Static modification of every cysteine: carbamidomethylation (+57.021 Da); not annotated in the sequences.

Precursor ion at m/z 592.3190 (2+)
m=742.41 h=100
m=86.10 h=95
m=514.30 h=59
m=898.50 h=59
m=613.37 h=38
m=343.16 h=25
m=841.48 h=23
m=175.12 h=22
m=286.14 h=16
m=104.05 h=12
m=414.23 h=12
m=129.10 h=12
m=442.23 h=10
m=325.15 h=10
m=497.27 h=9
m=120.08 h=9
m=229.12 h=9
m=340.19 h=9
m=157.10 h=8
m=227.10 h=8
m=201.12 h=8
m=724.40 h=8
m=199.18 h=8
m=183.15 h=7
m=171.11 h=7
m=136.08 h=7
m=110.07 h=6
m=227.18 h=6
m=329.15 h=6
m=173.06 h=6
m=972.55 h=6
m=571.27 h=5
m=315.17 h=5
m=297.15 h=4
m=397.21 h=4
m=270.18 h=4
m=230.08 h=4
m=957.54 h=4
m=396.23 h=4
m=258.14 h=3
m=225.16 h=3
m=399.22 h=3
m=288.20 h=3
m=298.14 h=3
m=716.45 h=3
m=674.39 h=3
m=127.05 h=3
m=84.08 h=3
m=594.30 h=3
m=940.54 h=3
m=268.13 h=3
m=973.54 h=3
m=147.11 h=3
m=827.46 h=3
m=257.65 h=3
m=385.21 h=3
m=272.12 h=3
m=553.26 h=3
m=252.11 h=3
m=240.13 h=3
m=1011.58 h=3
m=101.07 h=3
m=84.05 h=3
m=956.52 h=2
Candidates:
- GDLGVEVPLER, firm, 99%
Chemical formula: C51H86N14O18 | Theoretical neutral mass: 1182.6245 Da | Matched intensity: 79% | Bond coverage: 7 of 10 | Residues the ladder does not order: G1-D2, P8-E10
Peak annotations: 84.05 is E-H2O immonium, 86.10 is L/I immonium, 129.10 is internal-GV-CO, 157.10 is internal-GV, 171.11 is internal-LG, 173.06 is b2, 175.12 is y1, 201.12 is internal-DL-CO, 229.12 is internal-DL, 258.14 is a3, 268.13 is b3-H2O, 270.18 is internal-LGV, 286.14 is b3, 315.17 is a4, 325.15 is b4-H2O, 340.19 is internal-PLE, 343.16 is b4, 385.21 is internal-DLGV, 399.22 is internal-LGVE, 414.23 is a5, 442.23 is b5, 497.27 is y4-NH3, 514.30 is y4, 553.26 is b6-H2O, 571.27 is b6, 613.37 is y5, 724.40 is y6-H2O, 742.41 is y6, 841.48 is y7, 898.50 is y8, 1011.58 is y9

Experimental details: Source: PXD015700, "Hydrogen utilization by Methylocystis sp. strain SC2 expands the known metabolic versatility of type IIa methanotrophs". Sampled organism(s): Methylocystis hydrogenophila. Recorded for this sample: strain: SC2; material: cells. Digest: trypsin. What were the spectra measured on? Q Exactive.